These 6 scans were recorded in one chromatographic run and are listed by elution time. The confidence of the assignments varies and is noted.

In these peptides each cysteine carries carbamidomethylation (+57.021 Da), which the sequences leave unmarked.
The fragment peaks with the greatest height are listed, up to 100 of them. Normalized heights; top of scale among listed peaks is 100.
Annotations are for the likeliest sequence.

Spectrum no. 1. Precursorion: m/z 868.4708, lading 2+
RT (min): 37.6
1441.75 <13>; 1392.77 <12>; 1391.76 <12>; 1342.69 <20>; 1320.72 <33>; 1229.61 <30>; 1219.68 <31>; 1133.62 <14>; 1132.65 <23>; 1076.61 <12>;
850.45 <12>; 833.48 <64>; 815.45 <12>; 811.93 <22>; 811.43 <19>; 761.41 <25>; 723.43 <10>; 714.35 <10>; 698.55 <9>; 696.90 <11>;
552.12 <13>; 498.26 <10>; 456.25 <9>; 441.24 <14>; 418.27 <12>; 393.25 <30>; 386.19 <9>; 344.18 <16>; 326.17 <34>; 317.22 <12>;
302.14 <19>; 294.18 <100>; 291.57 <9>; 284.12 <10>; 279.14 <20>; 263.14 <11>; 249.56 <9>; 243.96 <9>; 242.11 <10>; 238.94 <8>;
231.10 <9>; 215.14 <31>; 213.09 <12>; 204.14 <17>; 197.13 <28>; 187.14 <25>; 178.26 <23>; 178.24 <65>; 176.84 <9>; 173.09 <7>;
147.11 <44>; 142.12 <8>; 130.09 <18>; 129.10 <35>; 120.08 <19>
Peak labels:
- 147.11: y1 +K
- 294.18: y2 +F
- 393.25: y3 +V
- 833.48: y7
- 1132.65: y10 +GNK
- 1219.68: y11 +S
- 1320.72: y12 +T
- 1391.76: y13 +A
- 811.43: y15(2+) +TQ(deam)
- 215.14: b2 +IT
- 344.18: b3 +Q(deam)
- 1229.61: b12
- 1342.69: b13 +I
- 1441.75: b14 +V
- 129.10: y1-H2O
- 130.09: y1-NH3
- 197.13: b2-H2O
- 326.17: b3-H2O
- 498.26: b5-H2O
- 187.14: a2
- 173.09: internal AT
- 213.09: internal TQ(deam)-H2O
- 231.10: internal TQ(deam)
- 284.12: internal TQ(deam)A-H2O
- 302.14: internal TQ(deam)A
- 441.24: internal PTEI
- 456.25: internal KPTE
- 120.08: Imm-F
- 811.93: y15(2+) M+1
- 1392.77: y13 M+1
Proposed peptides:
* ITQ(deam)ATSGNKPTEIVFK selected as M+1	very likely
Intensity explained: 68%
Bond coverage: 11 of 15
Species: Moorella thermoacetica
Neutral mass: 1734.927 Da (M+1 peak)
Order taken from the database: G7-K9, P10-E12

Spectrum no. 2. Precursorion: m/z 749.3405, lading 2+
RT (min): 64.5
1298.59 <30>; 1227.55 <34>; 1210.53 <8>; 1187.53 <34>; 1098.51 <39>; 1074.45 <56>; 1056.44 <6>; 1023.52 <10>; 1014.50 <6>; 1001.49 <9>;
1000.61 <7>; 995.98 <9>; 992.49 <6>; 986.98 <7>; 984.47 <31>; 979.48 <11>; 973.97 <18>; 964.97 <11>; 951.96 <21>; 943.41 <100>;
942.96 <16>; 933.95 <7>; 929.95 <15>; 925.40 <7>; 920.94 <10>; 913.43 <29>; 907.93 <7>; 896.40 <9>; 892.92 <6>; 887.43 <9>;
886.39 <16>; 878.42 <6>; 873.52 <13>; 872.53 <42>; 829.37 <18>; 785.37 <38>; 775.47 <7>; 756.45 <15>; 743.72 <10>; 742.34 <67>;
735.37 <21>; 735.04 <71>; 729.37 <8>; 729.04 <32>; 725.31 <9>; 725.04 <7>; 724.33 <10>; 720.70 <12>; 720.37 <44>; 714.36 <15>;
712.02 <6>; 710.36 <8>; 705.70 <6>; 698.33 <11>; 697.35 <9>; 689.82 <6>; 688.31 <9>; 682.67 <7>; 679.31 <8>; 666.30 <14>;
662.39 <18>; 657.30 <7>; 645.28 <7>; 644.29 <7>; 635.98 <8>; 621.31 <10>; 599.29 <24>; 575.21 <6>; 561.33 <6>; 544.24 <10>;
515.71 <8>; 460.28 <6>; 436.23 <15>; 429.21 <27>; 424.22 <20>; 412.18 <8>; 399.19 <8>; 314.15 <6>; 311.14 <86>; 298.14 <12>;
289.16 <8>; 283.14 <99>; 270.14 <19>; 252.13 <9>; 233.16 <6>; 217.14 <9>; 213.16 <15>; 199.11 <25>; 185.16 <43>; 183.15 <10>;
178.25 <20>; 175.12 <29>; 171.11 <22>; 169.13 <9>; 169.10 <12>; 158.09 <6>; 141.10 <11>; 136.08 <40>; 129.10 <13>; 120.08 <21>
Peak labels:
- 429.21: y4
- 544.24: y5 +D
- 645.28: y6 +T
- 742.34: y7 +P
- 829.37: y8 +S
- 886.39: y9 +G
- 943.41: y10 +G
- 1074.45: y11 +M
- 1187.53: y12 +L
- 311.14: b2 +YF
- 424.22: b3 +L
- 129.10: y1-H2O
- 298.14: y3-NH3
- 412.18: y4-NH3
- 724.33: y7-H2O
- 725.31: y7-NH3
- 925.40: y10-H2O
- 1056.44: y11-H2O
- 283.14: a2
- 120.08: Imm-F
- 136.08: Imm-Y
Proposed peptides:
* YFLMGGSPTDNN(-nh3)AK	toss-up
* YFLMGGSPTDN(-nh3)NAK	long shot
The doubt is over which residue is modified.
Neutral mass: 1496.666 Da

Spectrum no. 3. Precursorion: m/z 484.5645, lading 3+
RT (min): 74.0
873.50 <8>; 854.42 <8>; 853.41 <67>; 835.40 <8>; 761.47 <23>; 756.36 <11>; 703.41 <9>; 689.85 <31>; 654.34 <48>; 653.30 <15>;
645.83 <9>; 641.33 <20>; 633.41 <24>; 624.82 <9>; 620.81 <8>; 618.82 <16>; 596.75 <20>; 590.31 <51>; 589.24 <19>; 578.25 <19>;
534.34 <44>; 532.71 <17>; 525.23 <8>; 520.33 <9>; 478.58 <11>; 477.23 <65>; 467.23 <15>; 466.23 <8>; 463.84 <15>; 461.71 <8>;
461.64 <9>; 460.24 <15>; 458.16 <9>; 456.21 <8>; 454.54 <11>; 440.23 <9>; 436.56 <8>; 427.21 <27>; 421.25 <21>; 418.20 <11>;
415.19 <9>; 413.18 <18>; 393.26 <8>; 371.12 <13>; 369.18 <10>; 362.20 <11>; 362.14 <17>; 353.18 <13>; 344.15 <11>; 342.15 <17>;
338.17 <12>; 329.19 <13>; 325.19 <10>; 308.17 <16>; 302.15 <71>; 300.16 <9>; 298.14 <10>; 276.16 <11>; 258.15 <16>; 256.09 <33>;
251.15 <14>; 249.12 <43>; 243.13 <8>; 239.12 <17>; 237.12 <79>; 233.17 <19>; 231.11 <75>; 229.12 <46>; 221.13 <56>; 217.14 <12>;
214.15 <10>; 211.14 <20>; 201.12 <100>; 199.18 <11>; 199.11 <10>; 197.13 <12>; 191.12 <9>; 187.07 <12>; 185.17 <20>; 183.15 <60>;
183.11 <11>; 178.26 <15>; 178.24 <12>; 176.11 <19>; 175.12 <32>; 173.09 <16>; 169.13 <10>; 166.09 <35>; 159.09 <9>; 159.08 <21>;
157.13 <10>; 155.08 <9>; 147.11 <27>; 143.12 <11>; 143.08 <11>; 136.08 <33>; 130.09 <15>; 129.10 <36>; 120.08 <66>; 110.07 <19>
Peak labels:
- 147.11: y1 +K
- 362.20: y4 +GAS
- 477.23: y5 +D
- 239.12: y5(2+)
- 590.31: y6 +I
- 703.41: y7 +L
- 229.12: b2 +DL
- 344.15: b3 +D
- 415.19: b4 +A
- 129.10: y1-H2O
- 130.09: y1-NH3
- 173.09: y4-NH3(2+)
- 466.23: y9-H2O(2+)
- 201.12: a2
Proposed peptides:
* DLDASDMLIDGASK selected as M+1	near certain
Intensity explained: 20%
Bond coverage: 8 of 13
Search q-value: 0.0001
Species: Moorella thermoacetica
Neutral mass: 1450.672 Da (M+1 peak)
Order taken from the database: D1-L2, S5-M7, G11-S13

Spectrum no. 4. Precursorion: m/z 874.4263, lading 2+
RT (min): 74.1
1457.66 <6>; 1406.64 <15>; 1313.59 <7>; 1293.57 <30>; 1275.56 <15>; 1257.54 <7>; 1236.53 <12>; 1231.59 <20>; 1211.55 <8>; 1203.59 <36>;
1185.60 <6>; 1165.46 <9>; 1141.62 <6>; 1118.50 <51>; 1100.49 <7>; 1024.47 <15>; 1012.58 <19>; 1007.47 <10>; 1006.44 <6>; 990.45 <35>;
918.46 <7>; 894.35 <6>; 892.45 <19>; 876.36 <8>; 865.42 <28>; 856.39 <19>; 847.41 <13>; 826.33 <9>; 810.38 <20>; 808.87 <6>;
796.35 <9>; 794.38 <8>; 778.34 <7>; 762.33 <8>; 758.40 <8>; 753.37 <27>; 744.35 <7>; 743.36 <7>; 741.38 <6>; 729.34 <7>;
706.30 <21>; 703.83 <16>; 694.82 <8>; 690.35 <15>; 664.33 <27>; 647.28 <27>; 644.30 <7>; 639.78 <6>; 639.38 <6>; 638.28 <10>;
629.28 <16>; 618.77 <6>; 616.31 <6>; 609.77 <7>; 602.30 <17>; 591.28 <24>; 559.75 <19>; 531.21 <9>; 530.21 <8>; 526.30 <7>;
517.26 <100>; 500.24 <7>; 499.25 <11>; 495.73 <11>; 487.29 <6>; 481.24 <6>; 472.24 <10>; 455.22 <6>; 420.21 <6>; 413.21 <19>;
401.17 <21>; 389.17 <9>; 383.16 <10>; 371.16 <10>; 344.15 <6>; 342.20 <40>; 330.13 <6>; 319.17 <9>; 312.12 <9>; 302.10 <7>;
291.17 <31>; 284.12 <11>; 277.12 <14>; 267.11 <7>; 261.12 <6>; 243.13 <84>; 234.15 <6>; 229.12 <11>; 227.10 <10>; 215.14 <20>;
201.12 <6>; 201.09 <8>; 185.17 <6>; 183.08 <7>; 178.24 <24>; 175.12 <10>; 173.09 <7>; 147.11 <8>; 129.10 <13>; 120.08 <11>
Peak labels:
- 147.11: y1 +K
- 234.15: y2 +S
- 291.17: y3 +G
- 420.21: y4 +E
- 517.26: y5 +P
- 758.40: y7 +QI
- 1236.53: y11
- 618.77: y11(2+)
- 1293.57: y12 +G
- 647.28: y12(2+)
- 1406.64: y13 +I
- 703.83: y13(2+)
- 753.37: y14(2+) +V
- 243.13: b2 +IE
- 342.20: b3 +V
- 762.33: b7
- 990.45: b9 +ID
- 1118.50: b10 +Q
- 1231.59: b11 +I
- 129.10: y1-H2O
- 499.25: y5-H2O
- 500.24: y5-NH3
- 741.38: y7-NH3
- 609.77: y11-H2O(2+)
- 1275.56: y12-H2O
- 638.28: y12-H2O(2+)
- 694.82: y13-H2O(2+)
- 808.87: y15-H2O(2+)
- 1100.49: b10-H2O
- 215.14: a2
- 1203.59: a11
- 865.42: p-H2O(2+)
- 201.12: internal EV-CO
- 227.10: internal PE
- 229.12: internal EV
- 284.12: internal PEG
- 371.16: internal PEGS
Proposed peptides:
* IEVIGPDIDQIPEGSK with a calcium ion in place of two protons (+37.947 Da) (unlocalised)	very likely
Species: Moorella thermoacetica
Neutral mass: 1746.838 Da

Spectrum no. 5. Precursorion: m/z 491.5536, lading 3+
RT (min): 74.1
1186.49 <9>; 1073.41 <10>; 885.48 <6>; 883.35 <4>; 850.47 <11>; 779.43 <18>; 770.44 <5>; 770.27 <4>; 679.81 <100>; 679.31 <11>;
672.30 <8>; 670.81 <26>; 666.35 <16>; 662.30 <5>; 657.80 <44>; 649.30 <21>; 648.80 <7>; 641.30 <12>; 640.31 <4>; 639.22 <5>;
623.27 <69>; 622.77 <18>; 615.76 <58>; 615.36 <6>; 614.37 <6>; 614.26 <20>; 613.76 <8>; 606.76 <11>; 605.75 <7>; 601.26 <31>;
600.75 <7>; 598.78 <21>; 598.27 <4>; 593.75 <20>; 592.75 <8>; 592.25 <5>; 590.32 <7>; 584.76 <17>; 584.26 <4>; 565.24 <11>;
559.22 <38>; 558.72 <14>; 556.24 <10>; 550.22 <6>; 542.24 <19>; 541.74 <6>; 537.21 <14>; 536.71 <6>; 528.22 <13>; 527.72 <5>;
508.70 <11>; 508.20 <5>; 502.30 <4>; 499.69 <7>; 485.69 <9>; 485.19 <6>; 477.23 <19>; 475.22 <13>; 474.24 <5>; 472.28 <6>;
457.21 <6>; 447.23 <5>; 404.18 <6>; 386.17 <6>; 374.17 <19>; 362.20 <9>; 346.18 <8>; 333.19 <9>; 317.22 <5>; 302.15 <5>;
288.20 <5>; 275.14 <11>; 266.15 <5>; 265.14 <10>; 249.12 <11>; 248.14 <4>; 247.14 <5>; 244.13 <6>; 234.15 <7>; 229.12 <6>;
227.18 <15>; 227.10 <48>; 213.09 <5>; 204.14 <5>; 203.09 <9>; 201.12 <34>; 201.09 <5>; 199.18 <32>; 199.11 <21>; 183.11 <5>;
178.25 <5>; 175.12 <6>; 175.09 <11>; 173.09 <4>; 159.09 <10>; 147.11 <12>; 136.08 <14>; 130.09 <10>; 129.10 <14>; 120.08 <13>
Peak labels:
- 147.11: y1 +K
- 234.15: y2 +S
- 362.20: y4 +GA
- 477.23: y5 +D
- 590.32: y6 +I
- 622.77: y12(2+)
- 679.31: y13(2+) +L
- 229.12: b2 +DL
- 639.22: b6
- 770.27: b7 +M
- 883.35: b8 +L
- 129.10: y1-H2O
- 130.09: y1-NH3
- 173.09: y4-NH3(2+)
- 613.76: y12-H2O(2+)
- 614.26: y12-NH3(2+)
- 670.81: y13-NH3(2+)
- 201.12: a2
Proposed peptides:
* DLDASDMLIDGASK, carrying a sodium ion in place of a proton (+21.982 Da) at an undetermined site	very likely
Species: Moorella thermoacetica
Neutral mass: 1471.639 Da

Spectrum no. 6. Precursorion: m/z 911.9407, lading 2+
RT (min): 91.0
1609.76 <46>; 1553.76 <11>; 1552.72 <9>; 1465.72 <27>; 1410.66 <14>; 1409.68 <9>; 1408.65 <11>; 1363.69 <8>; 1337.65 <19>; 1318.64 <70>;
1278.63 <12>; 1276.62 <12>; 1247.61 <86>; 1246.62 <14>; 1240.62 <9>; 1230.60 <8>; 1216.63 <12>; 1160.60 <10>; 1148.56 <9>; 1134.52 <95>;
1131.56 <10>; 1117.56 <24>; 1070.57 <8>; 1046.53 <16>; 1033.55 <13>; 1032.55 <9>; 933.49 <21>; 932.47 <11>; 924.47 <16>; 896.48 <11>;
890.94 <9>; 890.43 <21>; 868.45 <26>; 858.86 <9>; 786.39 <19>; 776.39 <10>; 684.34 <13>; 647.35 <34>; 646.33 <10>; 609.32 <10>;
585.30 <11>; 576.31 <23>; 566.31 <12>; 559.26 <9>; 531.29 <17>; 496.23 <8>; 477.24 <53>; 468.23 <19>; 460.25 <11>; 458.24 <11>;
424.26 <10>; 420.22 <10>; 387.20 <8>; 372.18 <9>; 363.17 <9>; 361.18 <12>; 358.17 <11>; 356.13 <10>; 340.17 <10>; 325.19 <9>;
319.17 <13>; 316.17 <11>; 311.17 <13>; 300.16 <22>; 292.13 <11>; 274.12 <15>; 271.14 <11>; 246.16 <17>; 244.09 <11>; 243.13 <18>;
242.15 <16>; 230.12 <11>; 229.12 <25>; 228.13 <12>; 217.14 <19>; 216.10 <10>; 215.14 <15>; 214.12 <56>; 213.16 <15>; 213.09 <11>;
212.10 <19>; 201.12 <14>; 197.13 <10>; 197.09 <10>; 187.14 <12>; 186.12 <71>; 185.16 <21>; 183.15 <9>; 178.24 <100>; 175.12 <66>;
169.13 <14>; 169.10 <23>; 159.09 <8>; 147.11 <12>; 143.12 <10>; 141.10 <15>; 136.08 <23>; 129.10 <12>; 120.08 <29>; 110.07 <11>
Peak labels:
- 175.12: y1 +R
- 319.17: y3 +SG
- 420.22: y4 +T
- 477.24: y5 +G
- 576.31: y6 +V
- 647.35: y7 +A
- 776.39: y8 +E
- 1134.52: y11 +D(-h2o)NF
- 1247.61: y12 +I
- 1318.64: y13 +A
- 1465.72: y14 +F
- 1609.76: y16 +GS
- 214.12: b2 +NV
- 271.14: b3 +G
- 197.09: b2-NH3
- 340.17: b4-H2O
- 559.26: b6-NH3
- 186.12: a2
- 228.13: internal AVG
- 274.12: internal GSF-H2O
- 292.13: internal GSF
- 300.16: internal EAV
- 363.17: internal GSFA
- 120.08: Imm-F
Proposed peptides:
* NVGSFAID(-h2o)NFEAVGTSGR	very likely
Intensity explained: 42%
Bond coverage: 13 of 17
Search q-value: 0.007
Species: Moorella thermoacetica
Neutral mass: 1821.867 Da
Order taken from the database: N1-V2, D8-F10, S16-G17

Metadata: Source species: Moorella thermoacetica ATCC 39073. Sample details: strain: ATCC 39073. Digestion was done with trypsin. Tandem mass spectra were obtained on Orbitrap Fusion Lumos by means of HCD fragmentation.